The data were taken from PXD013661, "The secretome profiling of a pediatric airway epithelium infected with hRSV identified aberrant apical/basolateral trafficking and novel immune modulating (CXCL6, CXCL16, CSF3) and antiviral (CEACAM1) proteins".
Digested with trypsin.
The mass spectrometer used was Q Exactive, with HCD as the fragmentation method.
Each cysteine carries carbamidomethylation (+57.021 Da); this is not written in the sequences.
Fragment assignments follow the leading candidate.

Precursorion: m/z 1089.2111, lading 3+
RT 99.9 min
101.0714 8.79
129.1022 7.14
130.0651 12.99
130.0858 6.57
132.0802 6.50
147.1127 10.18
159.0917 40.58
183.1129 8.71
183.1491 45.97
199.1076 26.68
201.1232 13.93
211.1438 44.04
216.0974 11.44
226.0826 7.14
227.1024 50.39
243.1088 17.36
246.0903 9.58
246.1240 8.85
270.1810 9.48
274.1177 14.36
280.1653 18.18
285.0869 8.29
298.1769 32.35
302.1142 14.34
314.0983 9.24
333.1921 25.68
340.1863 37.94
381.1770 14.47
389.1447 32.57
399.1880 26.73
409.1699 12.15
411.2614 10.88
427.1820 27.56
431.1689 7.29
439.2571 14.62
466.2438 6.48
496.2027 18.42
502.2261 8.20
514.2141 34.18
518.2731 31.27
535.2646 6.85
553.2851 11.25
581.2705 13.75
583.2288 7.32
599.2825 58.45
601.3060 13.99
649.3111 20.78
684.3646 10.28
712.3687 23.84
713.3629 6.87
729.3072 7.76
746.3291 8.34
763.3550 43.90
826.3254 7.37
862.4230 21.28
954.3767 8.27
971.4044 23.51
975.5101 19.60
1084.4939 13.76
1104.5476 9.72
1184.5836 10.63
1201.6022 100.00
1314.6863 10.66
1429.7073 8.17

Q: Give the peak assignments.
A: 147.11: y1 +K; 333.19: y2 +W; 518.27: y4 +GQ; 649.31: y5 +M; 763.36: y6 +N; 862.42: y7 +V; 975.51: y8 +L; 1104.55: y9 +E; 1201.60: y10 +P; 601.31: y10 2+; 1314.69: y11 +I; 1429.71: y12 +D; 314.10: b3 +[Gln->pyro-Glu]-QDS; 427.18: b4 +L; 514.21: b5 +S; 729.31: b7 +SQ; 971.40: b9 +NQ; 1084.49: b10 +L; 129.10: y1-H2O; 130.09: y1-NH3; 746.33: y6-NH3; 1184.58: y10-NH3; 409.17: b4-H2O; 496.20: b5-H2O; 826.33: b8-NH3; 954.38: b9-NH3; 399.19: a4; 183.11: int. SL-H2O; 183.15: int. LP-CO; 199.11: int. PE-CO; 201.12: int. SL; 211.14: int. LP; 216.10: int. SQ; 227.10: int. PE; 243.11: int. QN; 246.09: int. NM; 246.12: int. SW-CO; 270.18: int. LGV; 274.12: int. SW; 280.17: int. PLS-H2O; 298.18: int. PLS; 302.11: int. WD; 340.19: int. IPE; 389.14: int. SWD; 411.26: int. LPLS; 431.17: int. NMGQ; 439.26: int. PELV; 502.23: int. LSWD; 599.28: int. PLSWD; 712.37: int. PLSWDI; 101.07: imm(Q); 159.09: imm(W)

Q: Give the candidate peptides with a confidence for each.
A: [Gln->pyro-Glu]-QDSLSSQNQLGVLPLSWDIPELVNMGQWK, probability 99%

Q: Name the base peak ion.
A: That's y10 at m/z 1201.6022, in other words the last 10 residues (PELVNMGQWK), charge 1+.

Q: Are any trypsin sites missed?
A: None.

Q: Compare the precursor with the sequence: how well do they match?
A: m/z calculated: 1089.2114. Resulting error: -0.3 ppm.